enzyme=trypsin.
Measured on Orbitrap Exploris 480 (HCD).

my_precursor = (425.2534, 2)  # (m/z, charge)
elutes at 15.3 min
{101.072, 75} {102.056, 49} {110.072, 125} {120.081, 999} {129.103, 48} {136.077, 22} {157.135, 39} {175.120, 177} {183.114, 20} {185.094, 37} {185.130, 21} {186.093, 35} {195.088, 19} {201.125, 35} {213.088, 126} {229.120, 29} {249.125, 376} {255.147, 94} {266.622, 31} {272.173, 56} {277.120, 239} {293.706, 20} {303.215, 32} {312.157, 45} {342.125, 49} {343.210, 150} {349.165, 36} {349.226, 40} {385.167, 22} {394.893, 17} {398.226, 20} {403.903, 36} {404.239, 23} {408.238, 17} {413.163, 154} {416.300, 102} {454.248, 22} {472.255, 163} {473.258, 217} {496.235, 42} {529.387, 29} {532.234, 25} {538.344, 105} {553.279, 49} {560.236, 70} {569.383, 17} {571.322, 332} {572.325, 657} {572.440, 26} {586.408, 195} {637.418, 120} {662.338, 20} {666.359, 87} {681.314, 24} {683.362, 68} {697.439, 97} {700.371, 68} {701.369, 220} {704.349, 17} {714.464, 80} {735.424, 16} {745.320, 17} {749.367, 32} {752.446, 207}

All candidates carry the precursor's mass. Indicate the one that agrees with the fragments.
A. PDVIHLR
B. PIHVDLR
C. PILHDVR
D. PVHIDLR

Option A.

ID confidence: 90%
Peak annotations:
110.072 immonium H
175.120 y1
185.094 a2
213.088 b2
312.157 b3
408.238 y3-NH3
538.344 y4
637.418 y5
735.424 y6-NH3
752.446 y6